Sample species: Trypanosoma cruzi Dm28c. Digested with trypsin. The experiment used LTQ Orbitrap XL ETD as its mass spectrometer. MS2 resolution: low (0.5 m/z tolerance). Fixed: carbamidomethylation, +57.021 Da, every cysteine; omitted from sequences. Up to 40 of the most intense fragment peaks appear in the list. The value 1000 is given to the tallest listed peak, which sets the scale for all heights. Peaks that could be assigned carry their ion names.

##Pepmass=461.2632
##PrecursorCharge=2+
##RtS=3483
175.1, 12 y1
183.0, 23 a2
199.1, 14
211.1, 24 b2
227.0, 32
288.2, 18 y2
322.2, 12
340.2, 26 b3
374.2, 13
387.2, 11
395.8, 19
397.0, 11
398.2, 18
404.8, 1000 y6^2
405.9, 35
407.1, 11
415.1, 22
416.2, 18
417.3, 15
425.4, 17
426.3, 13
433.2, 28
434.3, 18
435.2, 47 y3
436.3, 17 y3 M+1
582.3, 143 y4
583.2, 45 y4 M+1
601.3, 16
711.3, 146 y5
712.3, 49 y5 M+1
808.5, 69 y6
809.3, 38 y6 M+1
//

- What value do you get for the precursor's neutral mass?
  Evaluating 2 × (m/z − 1.00728) gives 920.512 Da.

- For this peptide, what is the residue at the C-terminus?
  R, arginine.

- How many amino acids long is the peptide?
  It contains 7 residues.

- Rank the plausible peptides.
  LPEFFLR
Estimated confidence: firm, 99%

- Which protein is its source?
  CCR4-Not complex component Not1 C-terminal domain-containing protein (TCDM_05608, V5BMX9), residues 694 to 700.